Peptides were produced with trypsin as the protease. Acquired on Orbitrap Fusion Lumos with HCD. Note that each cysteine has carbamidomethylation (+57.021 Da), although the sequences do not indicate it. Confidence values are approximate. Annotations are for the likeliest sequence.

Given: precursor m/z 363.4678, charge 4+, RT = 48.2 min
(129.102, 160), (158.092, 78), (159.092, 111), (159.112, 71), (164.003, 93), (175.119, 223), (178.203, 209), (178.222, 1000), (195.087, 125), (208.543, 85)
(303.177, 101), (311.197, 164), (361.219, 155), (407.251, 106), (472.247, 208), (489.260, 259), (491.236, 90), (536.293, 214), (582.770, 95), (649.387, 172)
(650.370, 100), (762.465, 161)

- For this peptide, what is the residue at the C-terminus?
  Arginine, R.

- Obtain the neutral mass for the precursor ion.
  M = (m/z − 1.00728) × 4 = 1449.842 Da.

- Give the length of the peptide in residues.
  Number of residues: 12.

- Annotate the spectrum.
  175.119  y1
361.219  y3
407.251  b3
536.293  b4
762.465  b6
158.092  y1-NH3
472.247  y4-NH3

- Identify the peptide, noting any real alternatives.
  - LRHEILLSQSVR (99%)

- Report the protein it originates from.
  Delta-1-pyrroline-5-carboxylate synthase (ALDH18A1, P54886), residues 127 to 138.